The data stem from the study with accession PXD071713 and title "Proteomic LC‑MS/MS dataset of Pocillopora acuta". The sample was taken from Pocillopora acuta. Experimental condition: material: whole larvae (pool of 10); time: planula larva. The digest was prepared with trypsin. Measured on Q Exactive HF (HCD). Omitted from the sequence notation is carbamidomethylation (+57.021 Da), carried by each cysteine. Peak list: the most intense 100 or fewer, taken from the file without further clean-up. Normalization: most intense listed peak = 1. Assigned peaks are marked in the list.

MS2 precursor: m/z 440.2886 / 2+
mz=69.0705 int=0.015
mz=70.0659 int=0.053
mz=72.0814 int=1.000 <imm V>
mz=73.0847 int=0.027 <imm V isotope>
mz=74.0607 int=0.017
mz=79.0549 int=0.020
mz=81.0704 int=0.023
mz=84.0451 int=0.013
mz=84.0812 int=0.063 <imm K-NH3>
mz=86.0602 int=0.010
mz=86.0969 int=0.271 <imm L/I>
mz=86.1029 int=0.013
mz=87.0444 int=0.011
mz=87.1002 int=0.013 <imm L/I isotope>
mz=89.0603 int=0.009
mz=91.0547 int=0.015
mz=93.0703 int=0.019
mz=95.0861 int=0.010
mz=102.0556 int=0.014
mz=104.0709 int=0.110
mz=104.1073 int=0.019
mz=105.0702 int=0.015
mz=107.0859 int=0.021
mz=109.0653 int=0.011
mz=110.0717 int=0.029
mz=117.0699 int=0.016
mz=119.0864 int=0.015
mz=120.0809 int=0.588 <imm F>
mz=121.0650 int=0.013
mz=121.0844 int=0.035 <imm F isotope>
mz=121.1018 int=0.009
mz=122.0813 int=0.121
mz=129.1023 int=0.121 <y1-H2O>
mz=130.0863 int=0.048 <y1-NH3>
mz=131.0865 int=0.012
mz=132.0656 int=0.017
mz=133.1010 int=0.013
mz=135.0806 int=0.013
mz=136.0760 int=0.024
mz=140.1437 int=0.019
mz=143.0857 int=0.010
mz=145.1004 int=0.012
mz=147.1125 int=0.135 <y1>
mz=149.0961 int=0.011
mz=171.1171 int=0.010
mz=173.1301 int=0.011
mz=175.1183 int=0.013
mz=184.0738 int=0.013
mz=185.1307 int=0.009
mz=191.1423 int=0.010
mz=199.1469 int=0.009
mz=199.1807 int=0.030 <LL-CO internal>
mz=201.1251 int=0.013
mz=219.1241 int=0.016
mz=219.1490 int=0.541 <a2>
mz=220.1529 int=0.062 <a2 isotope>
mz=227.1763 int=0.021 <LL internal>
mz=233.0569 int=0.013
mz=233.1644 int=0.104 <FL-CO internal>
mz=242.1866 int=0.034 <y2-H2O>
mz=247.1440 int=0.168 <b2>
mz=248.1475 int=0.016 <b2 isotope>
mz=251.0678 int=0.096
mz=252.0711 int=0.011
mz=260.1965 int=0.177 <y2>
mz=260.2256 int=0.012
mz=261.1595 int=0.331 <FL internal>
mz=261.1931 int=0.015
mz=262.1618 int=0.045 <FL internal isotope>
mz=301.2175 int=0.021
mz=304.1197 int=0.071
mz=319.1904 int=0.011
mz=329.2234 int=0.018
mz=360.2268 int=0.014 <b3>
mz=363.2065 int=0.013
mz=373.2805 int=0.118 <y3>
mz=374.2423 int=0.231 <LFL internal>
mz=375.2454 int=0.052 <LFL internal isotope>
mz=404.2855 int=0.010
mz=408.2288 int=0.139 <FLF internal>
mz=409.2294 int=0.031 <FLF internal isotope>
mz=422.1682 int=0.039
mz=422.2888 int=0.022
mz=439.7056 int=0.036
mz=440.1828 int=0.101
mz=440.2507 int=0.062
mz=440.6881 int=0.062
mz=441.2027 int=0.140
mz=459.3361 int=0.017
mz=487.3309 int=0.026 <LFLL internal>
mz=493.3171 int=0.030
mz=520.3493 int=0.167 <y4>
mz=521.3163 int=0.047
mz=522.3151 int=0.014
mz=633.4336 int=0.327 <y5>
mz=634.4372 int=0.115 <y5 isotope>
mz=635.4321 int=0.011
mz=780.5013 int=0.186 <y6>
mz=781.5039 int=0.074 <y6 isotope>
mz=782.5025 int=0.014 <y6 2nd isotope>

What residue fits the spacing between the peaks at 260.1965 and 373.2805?
Spacing 113.0840 -> leucine or isoleucine (L/I), residue mass 113.0841.

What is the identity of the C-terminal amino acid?
Lysine, written K.

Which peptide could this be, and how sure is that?
  VFLFLLK | firm, 99%

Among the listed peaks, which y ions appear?
y1, y2, y3, y4, y5 and y6.

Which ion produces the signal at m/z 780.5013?
The peak at m/z 780.5013 is the ion y6, which here means the last 6 residues (FLFLLK), charge 1+.

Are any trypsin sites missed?
Zero.